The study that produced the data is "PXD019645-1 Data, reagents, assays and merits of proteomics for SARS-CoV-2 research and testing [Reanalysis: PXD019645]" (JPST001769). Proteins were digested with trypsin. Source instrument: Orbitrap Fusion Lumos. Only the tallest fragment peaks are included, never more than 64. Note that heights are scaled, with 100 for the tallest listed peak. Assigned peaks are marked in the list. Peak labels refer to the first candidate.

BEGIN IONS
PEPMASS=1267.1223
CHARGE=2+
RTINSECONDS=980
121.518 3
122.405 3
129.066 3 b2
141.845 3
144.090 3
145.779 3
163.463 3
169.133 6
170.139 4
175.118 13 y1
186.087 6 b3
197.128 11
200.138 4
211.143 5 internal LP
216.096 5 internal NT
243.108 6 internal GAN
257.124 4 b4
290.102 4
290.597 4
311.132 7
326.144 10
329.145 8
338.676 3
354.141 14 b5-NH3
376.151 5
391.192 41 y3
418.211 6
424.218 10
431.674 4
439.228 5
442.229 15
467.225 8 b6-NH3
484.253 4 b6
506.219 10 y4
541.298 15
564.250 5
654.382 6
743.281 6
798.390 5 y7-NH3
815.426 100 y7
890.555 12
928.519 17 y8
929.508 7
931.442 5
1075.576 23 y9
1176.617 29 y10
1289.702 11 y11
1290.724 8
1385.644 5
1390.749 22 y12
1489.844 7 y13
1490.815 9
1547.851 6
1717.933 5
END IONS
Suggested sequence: GAGANLNTDDDVTITFLPLVDSER (confidence 0.99)
Modifications: none
Chemical formula: C108H173N29O41
Monoisotopic mass: 2532.2344 Da
Bond coverage: 14 of 23
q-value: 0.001
Precursor neutral mass: 2532.230 Da
Residues whose order the peaks leave open: G1-A2, N5-L6, N7-D11, P18-V20, S22-E23